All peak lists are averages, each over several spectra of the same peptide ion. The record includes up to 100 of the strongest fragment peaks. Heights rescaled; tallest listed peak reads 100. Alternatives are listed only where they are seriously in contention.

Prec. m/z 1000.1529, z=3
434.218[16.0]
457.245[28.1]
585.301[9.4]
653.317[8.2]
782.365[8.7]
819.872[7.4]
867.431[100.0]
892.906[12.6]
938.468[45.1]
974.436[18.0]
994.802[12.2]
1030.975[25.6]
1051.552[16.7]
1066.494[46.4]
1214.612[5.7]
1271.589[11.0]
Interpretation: APDAAQVEFHVGVDGGSFYLAPNAQPGQR, 0.90
Modifications: none
Chemical formula: C133H196N38O42
Intensity explained: 82%
Bond coverage: 8 of 28
Annotation:
- 434.22: y8++
- 457.25: y4
- 585.30: y5
- 653.32: b7
- 782.37: b8
- 867.43: y8
- 892.91: b18++
- 938.47: y9
- 974.44: b19++
- 1030.98: b20++
- 1051.55: y10
- 1214.61: y11
- 1271.59: b25++

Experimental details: Material from Zea mays was analysed. Fragmentation technique: CID.